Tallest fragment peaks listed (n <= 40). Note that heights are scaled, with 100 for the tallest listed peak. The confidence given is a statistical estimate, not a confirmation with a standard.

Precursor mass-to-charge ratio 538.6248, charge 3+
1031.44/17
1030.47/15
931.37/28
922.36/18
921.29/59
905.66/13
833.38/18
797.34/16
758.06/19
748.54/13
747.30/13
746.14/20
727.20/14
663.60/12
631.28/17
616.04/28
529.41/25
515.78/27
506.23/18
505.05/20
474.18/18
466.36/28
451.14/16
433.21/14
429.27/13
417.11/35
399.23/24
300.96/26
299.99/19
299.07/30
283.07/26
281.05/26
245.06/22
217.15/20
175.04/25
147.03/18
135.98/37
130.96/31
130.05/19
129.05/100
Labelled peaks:
| m/z | ion |
|---|---|
| 175.04 | y1 +R |
| 631.28 | y6 |
| 746.14 | y7 +D |
| 931.37 | y9 +GK |
| 466.36 | y9++ |
| 1030.47 | y10 +V |
| 515.78 | y10++ |
| 616.04 | y12++ +TV |
| 758.06 | y15++ +GNL |
| 135.98 | b3++ +VGN |
| 129.05 | a2 |
Match: VGNLTVVGKDGDNVAR, probability 0.90
PTMs: none
Calculated mass: 1612.8533 Da
Mass error: -0.4 ppm
Matched intensity: 36%

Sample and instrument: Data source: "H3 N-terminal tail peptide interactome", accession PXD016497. organism=Xenopus laevis. The sample: material: egg extract; extract: biotinylated H3.3 N-terminal tail peptide pull-down, streptavidin beads. The sample was digested using trypsin. Acquired on Orbitrap Fusion with HCD. Expect fragment mass errors of up to 0.5 m/z.